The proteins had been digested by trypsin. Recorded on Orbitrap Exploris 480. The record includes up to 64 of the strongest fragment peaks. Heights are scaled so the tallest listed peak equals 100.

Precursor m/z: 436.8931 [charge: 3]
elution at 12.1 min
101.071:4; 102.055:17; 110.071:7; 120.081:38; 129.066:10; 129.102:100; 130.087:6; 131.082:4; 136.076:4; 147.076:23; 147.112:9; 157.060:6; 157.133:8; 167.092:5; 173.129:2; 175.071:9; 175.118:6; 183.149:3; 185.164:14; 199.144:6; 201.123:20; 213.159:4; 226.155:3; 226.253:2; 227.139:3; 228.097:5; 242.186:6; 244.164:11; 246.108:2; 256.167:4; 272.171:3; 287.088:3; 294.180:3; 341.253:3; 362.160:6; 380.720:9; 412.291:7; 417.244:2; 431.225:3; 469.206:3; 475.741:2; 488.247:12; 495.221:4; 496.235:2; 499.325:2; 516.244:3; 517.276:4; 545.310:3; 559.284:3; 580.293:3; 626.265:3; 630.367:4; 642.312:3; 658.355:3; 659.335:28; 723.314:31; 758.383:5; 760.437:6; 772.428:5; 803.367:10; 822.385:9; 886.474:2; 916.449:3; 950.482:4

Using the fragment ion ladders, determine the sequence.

The precursor appears at m/z 436.8931 with charge 3+; its neutral mass is 1307.657 Da.

y ions read from the C-terminal end; the starting point is water plus a proton (19.018):
y1 147.112: +128.094 = K
y? 495.221: +348.109 = residues left unassigned
y? 626.265: +131.044 = M
y? 723.314: +97.049 = P
y? 822.385: +99.071 = V
y? 950.482: +128.097 = K
MH+ minus the last y ion: 358.18 = residues left unassigned

The b-ion series, read from the N-terminus, with a start of 1.007 (one proton):
b2 175.071: +174.064 = perhaps S + S
b3 246.108: +71.037 = A

From b 246.108, y 950.482 and the neutral mass: 113.08 = L/I

Partial sequence: [gap 174.064]ALKVPM[gap 348.109]K. Any L could be I.

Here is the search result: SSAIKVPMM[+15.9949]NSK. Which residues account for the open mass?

174.064: SS, 174.064 by calculation
348.109: M[+15.9949]NS, 348.110 by calculation
The peptide's calculated mass is 1307.658 Da.

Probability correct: 0.95
What each peak is:
* 129.102 = y1-H2O+
* 130.087 = y1-NH3+
* 147.076 = a2+
* 147.112 = y1+
* 157.060 = b2-H2O+
* 175.071 = b2+
* 228.097 = b3-H2O+
* 246.108 = b3+
* 341.253 = int(IKV)
* 362.160 = y6++
* 412.291 = int(AIKV)
* 431.225 = y4-CH4SO+
* 475.741 = y8++
* 495.221 = y4+
* 559.284 = y10-NH3++
* 626.265 = y5+
* 723.314 = y6+
* 758.383 = y7-CH4SO+
* 822.385 = y7+
* 886.474 = y8-CH4SO+
* 950.482 = y8+